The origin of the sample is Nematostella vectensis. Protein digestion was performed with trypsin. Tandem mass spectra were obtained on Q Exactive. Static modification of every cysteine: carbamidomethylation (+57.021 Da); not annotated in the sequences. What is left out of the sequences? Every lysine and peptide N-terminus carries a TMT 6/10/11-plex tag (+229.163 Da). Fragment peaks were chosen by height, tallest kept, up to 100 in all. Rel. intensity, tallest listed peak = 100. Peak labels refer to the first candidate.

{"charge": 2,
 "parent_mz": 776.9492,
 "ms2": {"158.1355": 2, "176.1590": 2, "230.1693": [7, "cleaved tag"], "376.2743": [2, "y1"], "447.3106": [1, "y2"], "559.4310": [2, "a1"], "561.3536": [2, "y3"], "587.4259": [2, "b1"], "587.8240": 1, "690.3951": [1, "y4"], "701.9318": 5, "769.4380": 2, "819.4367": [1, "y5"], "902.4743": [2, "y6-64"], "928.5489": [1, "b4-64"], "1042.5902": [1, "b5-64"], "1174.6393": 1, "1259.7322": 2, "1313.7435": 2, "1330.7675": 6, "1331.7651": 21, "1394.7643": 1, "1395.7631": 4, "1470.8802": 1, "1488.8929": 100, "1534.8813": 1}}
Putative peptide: KM[+15.9949]EENAK (prob. 90%)
Modifications: oxidation on M2 | Formula: C58[13C]12H120N13[15N]3O20S | Calculated mass: 1551.8899 Da | Precursor mass error: -3.9 ppm | Explained intensity: 13% | Backbone bonds with an ion: 6 of 6 | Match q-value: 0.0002 | Source protein: EF-hand domain-containing protein (NEMVEDRAFT_v1g131227, A7STK5) | Residues: 18-24 | Species: Nematostella vectensis | Neutral mass: 1551.884 Da